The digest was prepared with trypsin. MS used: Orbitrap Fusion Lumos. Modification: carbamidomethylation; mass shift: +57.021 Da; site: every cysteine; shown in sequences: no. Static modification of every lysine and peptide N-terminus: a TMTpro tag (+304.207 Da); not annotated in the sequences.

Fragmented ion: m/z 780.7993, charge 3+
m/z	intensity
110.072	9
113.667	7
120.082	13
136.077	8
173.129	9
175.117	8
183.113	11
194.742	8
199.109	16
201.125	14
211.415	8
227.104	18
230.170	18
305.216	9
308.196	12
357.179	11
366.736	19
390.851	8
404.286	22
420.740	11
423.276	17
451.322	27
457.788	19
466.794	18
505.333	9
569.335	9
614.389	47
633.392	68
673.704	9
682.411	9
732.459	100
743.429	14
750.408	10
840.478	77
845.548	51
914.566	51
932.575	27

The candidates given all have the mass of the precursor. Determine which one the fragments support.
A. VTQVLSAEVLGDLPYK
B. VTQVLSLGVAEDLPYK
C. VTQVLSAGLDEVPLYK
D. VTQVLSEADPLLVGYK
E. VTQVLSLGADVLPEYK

E = VTQVLSLGADVLPEYK.

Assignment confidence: 99%
Peaks accounted for:
- immonium Y, 136.08
- int LS-CO, 173.13
- int LS-H2O, 183.11
- int PE-CO, 199.11
- int LS, 201.13
- int PE, 227.10
- tag ion, 305.22
- int LGAD, 357.18
- b1, 404.29
- y4++, 420.74
- y1, 451.32
- b2, 505.33
- y2, 614.39
- b3, 633.39
- b4, 732.46
- y3, 743.43
- y4, 840.48
- b5, 845.55
- b6-H2O, 914.57
- b6, 932.58